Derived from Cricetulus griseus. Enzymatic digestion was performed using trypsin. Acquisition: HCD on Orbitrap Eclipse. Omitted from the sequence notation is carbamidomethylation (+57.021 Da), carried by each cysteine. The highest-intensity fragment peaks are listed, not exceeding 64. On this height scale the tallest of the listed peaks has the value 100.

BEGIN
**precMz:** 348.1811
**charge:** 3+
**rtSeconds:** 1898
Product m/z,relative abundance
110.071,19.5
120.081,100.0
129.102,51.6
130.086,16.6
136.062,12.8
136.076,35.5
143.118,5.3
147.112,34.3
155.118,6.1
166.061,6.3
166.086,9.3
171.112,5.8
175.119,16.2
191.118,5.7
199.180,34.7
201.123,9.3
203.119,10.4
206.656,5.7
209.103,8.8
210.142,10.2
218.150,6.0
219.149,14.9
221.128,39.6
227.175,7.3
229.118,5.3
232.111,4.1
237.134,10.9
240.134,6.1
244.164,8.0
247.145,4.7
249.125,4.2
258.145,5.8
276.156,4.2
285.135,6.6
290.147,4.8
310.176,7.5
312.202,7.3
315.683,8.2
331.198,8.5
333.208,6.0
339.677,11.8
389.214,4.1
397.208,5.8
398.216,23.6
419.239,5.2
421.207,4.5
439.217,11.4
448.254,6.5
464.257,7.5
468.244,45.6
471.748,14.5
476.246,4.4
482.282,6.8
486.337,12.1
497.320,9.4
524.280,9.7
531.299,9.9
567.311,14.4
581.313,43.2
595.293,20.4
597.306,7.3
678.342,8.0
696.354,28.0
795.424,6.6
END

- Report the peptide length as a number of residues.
  Residue count: 8.

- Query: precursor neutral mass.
  1041.521 Da, where the mass equals 3 times (m/z − 1.00728).

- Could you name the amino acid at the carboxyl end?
  R (arginine).

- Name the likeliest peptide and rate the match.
  KQFYSVDR (prob. 95%)

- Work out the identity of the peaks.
  175.12 = y1; 290.15 = y2; 389.21 = y3; 476.25 = y4; 240.13 = b2-NH3; 120.08 = b2-H2O++; 136.08 = imm Y
Probably co-isolated: TFVEKYEK, 3+, precursor 348.52. Ions: 147.11 = y1; 249.13 = b2; 276.16 = y2; 439.22 = y3; 567.31 = y4; 696.35 = y5; 795.42 = y6